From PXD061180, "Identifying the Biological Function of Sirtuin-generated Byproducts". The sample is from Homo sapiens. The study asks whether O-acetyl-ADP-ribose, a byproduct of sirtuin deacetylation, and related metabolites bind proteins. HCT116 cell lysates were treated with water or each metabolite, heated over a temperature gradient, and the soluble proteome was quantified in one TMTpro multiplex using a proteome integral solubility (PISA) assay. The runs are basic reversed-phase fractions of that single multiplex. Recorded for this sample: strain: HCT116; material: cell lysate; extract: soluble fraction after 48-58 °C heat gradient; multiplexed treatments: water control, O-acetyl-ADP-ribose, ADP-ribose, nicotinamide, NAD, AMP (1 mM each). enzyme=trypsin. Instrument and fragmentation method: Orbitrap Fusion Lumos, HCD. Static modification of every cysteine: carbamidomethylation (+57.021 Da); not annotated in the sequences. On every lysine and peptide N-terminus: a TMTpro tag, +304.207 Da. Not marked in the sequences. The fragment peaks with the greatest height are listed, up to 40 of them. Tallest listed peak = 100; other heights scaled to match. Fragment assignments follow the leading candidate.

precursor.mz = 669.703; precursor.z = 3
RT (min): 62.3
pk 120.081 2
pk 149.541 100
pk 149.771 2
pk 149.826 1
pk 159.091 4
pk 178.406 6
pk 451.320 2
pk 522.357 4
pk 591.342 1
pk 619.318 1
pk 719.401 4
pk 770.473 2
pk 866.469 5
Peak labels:
451.320  y1 +K
522.357  y2 +A
770.473  y4 +TF
591.342  b3 +QSA
719.401  b4 +Q
866.469  b5 +F
120.081  imm. F
159.091  imm. W
Candidate peptides:
* QSAQFWNATFAK, 0.99
Formula: C81[13C]14H141N19[15N]4O24; Calculated monoisotopic mass: 2006.0871 Da; Intensity explained: 18%; Cleavages seen: 6 of 11; From protein: Telomere-associated protein RIF1 (RIF1, Q5UIP0); Neutral mass: 2006.087 Da